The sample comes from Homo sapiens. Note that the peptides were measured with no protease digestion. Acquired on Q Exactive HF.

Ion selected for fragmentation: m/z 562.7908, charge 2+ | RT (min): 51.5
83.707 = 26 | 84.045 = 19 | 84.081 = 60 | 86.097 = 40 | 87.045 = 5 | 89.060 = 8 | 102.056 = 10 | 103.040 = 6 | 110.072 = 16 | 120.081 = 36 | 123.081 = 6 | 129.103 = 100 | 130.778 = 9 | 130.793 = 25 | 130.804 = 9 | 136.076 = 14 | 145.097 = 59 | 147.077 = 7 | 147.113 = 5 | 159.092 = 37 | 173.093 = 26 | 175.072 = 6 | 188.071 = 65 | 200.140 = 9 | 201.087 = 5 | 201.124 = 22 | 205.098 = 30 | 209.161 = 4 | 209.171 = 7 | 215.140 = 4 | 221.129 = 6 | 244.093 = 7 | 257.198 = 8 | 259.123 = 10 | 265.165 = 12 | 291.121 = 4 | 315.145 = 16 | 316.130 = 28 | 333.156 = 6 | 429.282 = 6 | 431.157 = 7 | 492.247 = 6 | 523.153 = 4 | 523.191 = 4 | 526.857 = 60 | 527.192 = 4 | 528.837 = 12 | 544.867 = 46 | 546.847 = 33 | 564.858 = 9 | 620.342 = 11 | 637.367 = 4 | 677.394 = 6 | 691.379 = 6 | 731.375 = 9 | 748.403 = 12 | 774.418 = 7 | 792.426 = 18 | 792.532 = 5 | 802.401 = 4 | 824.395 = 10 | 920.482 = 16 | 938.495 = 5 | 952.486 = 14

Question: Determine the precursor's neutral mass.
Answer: 1123.567 Da [(m/z − 1.00728) × 2].

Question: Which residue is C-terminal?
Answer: That is tryptophan (W).

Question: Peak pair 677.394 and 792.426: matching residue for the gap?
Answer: Gap 115.032: aspartate (D), residue mass 115.027.

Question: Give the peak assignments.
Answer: 205.10 y1 +W; 333.16 y2 +Q; 824.40 y6; 952.49 y7 +K; 173.09 b2 +TA; 429.28 b4 +KK; 677.39 b6 +TF; 792.43 b7 +D; 920.48 b8 +Q; 315.15 y2-H2O; 316.13 y2-NH3; 431.16 y3-NH3; 774.42 b7-H2O; 145.10 a2; 492.25 KTFD internal; 84.05 Imm-Q-NH3; 84.08 Imm-K-NH3; 120.08 Imm-F; 159.09 Imm-W

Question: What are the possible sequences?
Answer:
  TAKKTFDQW, 99%

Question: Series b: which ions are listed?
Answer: b2, b4, b6, b7 and b8.

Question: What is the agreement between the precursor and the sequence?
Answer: By calculation the m/z is 562.7904, which means an error of +0.7 ppm.

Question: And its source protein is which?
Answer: Dynamin-like GTPase OPA1, mitochondrial (OPA1, O60313), residues 114 to 122.

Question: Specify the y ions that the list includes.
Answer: y1, y2, y6 and y7.